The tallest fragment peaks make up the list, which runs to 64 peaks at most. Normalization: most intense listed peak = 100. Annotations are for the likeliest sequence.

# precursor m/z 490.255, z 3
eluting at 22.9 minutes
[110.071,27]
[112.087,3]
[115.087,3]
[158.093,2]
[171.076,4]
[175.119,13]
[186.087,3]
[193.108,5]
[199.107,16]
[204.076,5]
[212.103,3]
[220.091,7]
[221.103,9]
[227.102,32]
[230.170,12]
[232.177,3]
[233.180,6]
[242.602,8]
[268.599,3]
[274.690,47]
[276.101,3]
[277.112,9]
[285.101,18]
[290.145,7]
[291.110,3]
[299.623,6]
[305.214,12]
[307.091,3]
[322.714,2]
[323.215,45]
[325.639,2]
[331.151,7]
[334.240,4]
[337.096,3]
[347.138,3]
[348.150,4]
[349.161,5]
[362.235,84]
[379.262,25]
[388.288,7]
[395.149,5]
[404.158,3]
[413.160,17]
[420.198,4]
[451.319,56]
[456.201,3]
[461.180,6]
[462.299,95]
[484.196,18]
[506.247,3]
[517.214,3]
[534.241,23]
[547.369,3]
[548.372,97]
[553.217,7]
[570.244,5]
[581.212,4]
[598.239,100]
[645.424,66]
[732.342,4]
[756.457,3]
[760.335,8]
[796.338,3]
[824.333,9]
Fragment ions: y1 +K[TMTpro] (451.319) | y2 +P (548.372) | y2²⁺ (274.690) | y3 +P (645.424) | y3²⁺ (323.215) | b2 +HM[Oxidation] (285.101) | b3 +Q (413.160) | b4 +A (484.196) | b4²⁺ (242.602) | b5 +N (598.239) | b5²⁺ (299.623) | b6²⁺ +P (348.150) | b7 +E (824.333) | y4-H2O (756.457) | b2-CH4SO (221.103) | b3-CH4SO (349.161) | b3-H2O (395.149) | b4-CH4SO (420.198) | b5-CH4SO (534.241) | b5-NH3 (581.212) | b5-NH3²⁺ (291.110) | b7-CH4SO (760.335) | b7-NH3²⁺ (404.158) | a4 (456.201) | a5 (570.244) | a7 (796.338) | int. AN-CO (158.093) | int. AN (186.087) | int. PE-CO (199.107) | int. NP (212.103) | int. PE (227.102) | int. M[Oxidation]Q (276.101) | int. M[Oxidation]QA (347.138) | int. M[Oxidation]QAN (461.180) | imm H (110.071) | intact tag (305.214)
Proposed peptide: HM[Oxidation]QANPEPPK[TMTpro]
Conf.: 0.95
Modified residues: oxidation on M2 and a TMTpro tag on K10; Theoretical neutral mass: 1467.7465 Da; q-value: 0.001; Organism: Homo sapiens

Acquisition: Sample source (organism): Homo sapiens. The digest was prepared with trypsin. Fragmentation by HCD; spectra measured on Orbitrap Exploris 480.